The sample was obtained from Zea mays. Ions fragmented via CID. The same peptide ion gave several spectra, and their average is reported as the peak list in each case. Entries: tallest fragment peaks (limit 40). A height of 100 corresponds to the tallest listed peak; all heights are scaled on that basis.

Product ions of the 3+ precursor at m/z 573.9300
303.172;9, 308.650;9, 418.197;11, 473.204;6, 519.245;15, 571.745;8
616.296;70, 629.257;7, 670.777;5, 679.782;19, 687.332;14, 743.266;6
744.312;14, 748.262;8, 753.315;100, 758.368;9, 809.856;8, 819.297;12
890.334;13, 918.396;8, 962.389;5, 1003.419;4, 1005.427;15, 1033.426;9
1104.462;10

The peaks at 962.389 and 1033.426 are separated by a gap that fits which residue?
The gap amounts to 71.037; the matching residue is alanine (A) at residue mass 71.037.

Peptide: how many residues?
A total of 16 residues.

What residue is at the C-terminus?
Arginine, symbol R.

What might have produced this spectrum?
1. TLFTDHSC[Carbamidomethyl]AAPTN[Deamidated]GAR - 0.99

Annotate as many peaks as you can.
753.32 y14²⁺, 616.30 y6, 679.78 y13²⁺, 519.25 y5, 1005.43 y10, 744.31 y14-H2O²⁺, 687.33 y7, 418.20 y4, 1104.46 b10, 758.37 y8, 303.17 y3, 308.65 y6²⁺, 1033.43 b9, 918.40 y9, 809.86 y15²⁺, 571.75 y11²⁺, 629.26 y12²⁺, 670.78 y13-H2O²⁺, 962.39 b8

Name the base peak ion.
The peak at m/z 753.315 is y14²⁺: the last 14 residues (FTDHSCAAPTNGAR), charge 2+.

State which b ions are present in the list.
b8, b9 and b10.